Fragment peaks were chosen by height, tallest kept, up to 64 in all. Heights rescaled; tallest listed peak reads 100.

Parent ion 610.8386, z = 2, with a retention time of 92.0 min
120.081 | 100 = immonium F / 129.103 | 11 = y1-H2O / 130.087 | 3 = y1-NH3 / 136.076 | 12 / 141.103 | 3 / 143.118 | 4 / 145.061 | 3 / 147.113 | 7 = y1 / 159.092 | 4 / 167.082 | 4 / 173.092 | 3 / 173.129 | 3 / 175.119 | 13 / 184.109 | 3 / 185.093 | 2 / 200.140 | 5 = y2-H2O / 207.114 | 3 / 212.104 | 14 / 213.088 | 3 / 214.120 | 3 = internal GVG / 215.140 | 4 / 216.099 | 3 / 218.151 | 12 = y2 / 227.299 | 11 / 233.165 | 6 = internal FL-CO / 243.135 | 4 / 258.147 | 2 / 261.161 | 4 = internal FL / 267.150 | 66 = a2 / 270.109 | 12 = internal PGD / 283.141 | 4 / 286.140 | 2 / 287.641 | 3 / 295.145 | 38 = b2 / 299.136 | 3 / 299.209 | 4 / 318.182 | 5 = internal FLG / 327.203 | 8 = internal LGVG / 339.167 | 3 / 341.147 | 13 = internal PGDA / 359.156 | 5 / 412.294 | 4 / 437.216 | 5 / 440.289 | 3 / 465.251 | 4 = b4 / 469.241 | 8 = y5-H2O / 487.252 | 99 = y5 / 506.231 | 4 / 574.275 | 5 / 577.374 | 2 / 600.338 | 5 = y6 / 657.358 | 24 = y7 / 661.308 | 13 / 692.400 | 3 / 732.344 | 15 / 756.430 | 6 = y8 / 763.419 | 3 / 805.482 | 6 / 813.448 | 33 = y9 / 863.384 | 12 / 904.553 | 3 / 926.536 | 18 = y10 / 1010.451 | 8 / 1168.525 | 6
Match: FFLGVGIPGDAK
How sure: 0.99
Modifications: none; Elemental formula: C59H89N13O15; Error: +2.1 ppm; Bond coverage: 8 of 11; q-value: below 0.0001; Observed mass: 1219.663 Da

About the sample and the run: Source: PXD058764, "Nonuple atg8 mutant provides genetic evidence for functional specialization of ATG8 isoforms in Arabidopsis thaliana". The analysed material came from Arabidopsis thaliana. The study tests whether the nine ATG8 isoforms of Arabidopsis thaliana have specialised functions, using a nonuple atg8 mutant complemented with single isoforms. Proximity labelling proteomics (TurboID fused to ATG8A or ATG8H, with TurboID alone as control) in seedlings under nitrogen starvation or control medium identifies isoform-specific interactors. For digestion, trypsin was used. Acquisition details: instrument Orbitrap Exploris 480, fragmentation HCD.